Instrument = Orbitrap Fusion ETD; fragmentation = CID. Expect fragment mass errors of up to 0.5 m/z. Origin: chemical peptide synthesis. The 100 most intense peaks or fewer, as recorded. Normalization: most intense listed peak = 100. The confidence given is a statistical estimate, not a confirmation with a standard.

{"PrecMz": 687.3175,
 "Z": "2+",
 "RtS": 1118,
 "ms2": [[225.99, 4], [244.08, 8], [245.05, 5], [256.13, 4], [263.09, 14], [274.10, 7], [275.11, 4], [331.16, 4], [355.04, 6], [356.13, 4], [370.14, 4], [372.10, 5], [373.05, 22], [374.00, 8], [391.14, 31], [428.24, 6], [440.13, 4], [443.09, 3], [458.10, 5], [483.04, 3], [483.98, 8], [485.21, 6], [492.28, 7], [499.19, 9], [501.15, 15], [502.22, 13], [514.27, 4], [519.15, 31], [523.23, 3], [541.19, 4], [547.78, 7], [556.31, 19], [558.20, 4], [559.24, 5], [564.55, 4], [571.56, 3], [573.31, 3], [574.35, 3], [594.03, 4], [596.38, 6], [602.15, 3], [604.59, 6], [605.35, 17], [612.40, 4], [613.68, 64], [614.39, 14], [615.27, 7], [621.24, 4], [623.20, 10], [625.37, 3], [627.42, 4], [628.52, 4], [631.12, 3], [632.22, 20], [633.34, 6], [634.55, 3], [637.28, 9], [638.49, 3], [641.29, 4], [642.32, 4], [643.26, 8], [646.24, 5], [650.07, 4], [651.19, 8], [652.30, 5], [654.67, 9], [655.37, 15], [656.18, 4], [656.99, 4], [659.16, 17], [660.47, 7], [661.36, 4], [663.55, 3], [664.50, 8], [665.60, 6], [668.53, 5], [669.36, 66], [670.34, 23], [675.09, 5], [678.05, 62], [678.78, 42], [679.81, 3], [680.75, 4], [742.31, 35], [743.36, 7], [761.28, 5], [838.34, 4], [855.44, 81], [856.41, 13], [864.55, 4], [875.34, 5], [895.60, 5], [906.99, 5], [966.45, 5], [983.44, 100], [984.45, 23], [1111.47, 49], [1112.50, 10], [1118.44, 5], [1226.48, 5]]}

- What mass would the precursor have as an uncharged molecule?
  In daltons, 1372.620, from (m/z − 1.00728) × 2.

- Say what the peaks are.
  * 263.09 = y2
* 391.14 = y3
* 519.15 = y4
* 632.22 = y5
* 761.28 = y6
* 875.34 = y7
* 1118.44 = y9
* 256.13 = b2
* 370.14 = b3
* 499.19 = b4
* 742.31 = b6
* 855.44 = b7
* 983.44 = b8
* 1111.47 = b9
* 556.31 = b9^2
* 1226.48 = b10
* 613.68 = b10^2
* 373.05 = y3-18
* 501.15 = y4-18
* 838.34 = b7-17
* 966.45 = b8-17
* 678.05 = precursor-18^2
* 633.34 = y5 M+1
* 856.41 = b7 M+1
* 984.45 = b8 M+1
* 1112.50 = b9 M+1

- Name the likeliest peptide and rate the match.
  RVNENELQQDE [high]